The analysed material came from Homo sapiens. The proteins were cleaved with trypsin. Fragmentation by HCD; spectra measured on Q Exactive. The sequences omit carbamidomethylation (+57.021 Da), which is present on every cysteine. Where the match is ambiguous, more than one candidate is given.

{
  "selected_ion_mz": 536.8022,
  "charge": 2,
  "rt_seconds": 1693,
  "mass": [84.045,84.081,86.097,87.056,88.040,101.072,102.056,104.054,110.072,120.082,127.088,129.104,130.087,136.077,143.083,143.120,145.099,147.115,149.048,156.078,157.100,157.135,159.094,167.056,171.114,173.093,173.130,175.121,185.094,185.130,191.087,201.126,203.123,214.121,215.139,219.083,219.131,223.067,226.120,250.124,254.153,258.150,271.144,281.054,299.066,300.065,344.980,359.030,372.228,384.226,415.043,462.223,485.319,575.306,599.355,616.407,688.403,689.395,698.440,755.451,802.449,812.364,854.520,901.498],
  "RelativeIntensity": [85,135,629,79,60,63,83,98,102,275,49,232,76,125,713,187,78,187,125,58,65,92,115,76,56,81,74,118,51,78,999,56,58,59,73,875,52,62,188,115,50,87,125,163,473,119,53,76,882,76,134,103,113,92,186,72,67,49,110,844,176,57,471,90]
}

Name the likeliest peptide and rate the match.
SMVGVNLPQK - secure

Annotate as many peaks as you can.
191.087 is a2; 372.228 is y3; 219.083 is b2; 755.451 is y7; 86.097 is immonium L/I; 854.520 is y8; 129.104 is y1-H2O; 226.120 is internal PQ; 147.115 is y1; 599.355 is y5; 84.081 is immonium K-NH3; 271.144 is internal GVN; 485.319 is y4; 104.054 is immonium M; 258.150 is y2-NH3; 84.045 is immonium Q-NH3; 87.056 is immonium N; 130.087 is y1-NH3; 384.226 is internal GVNL; 157.100 is internal VG; 101.072 is immonium Q; 214.121 is internal VN

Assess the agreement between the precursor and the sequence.
The calculated m/z is 536.7946, so the error is +14.1 ppm.

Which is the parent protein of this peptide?
Phosphoglycerate kinase 1 (PGK1, P00558), residues 175 to 184.

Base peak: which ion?
That's a2 at m/z 191.087, in other words the first 2 residues (SM), charge 1+, minus CO.